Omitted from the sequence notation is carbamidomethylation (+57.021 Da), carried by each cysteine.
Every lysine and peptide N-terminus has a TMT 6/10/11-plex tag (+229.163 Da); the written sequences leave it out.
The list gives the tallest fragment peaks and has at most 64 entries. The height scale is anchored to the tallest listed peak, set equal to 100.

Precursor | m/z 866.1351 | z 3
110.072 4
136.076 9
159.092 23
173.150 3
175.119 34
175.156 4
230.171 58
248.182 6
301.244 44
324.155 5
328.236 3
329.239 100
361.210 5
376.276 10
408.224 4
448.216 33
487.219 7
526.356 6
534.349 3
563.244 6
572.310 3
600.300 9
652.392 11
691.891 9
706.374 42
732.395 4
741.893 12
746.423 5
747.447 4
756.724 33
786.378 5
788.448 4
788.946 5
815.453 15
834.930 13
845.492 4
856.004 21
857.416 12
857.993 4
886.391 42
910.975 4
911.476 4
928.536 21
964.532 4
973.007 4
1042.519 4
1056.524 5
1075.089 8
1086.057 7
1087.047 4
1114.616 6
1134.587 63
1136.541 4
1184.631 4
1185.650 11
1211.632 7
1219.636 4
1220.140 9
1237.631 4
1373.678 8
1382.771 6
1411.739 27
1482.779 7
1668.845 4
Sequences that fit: {"VPPEYLWAPAKPPEDASDR": 0.99}
PTMs: only the fixed ones | Chemical formula: C114[13C]8H184N26[15N]2O34 | Share of listed intensity explained: 80% | Bonds covered: 11 of 18 | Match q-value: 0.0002
Fragment matches: 136.076: immonium Y; 159.092: immonium W; 175.119: y1; 230.171: whole tag; 301.244: a1; 324.155: internal-PPE; 329.239: b1; 448.216: y4; 487.219: internal-PPEY; 526.356: internal-PAK; 563.244: y5; 600.300: internal-PPEYL; 652.392: b4; 706.374: y11^2; 741.893: y12^2; 756.724: y18^3; 815.453: b5; 834.930: y13^2; 856.004: b11^2; 886.391: y8; 928.536: b6; 973.007: y15^2; 1075.089: b15^2; 1086.057: y17^2; 1114.616: b7; 1134.587: y18^2; 1185.650: b8; 1211.632: b18^2; 1411.739: y11; 1482.779: y12; 1668.845: y13

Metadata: The origin of the sample is Rattus norvegicus. Conditions of this sample: material: adenohypophysis; multiplexed conditions: negative control and GnRH (gonadorelin) treated. The proteins had been digested by trypsin. Fragmentation was carried out by HCD, with Q Exactive HF as the instrument.